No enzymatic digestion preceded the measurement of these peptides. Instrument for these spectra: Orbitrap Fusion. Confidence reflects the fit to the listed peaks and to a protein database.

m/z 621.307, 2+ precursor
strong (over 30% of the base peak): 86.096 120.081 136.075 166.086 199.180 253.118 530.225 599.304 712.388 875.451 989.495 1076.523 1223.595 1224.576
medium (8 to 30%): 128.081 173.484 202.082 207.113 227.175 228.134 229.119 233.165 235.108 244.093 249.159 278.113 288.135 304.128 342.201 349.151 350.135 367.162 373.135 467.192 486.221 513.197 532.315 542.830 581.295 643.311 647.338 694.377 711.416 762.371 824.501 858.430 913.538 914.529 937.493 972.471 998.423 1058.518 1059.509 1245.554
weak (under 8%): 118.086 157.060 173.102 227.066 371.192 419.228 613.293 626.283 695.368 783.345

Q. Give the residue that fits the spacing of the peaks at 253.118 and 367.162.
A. Spacing 114.044 -> asparagine (N), residue mass 114.043.

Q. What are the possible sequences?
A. LLDQELYNSF 0.99

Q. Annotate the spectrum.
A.
- 1076.52: b9+
- 712.39: b6+
- 166.09: y1+
- 120.08: imm F
- 86.10: imm L/I
- 989.50: b8+
- 530.23: y4+
- 875.45: b7+
- 253.12: y2+
- 199.18: a2+
- 136.08: imm Y
- 599.30: b5+
- 367.16: y3+
- 373.14: internal DQE
- 486.22: internal LDQE
- 227.18: b2+
- 1059.51: b9-NH3+
- 244.09: internal DQ
- 513.20: y4-NH3+
- 278.11: internal YN
- 972.47: b8-NH3+
- 643.31: y5+
- 350.14: y3-NH3+
- 235.11: y2-H2O+
- 202.08: internal NS
- 349.15: y3-H2O+
- 342.20: b3+
- 229.12: internal LD
- 1058.52: b9-H2O+
- 858.43: b7-NH3+
- 694.38: b6-H2O+
- 581.30: b5-H2O+
- 626.28: y5-NH3+
- 371.19: internal QEL
- 695.37: b6-NH3+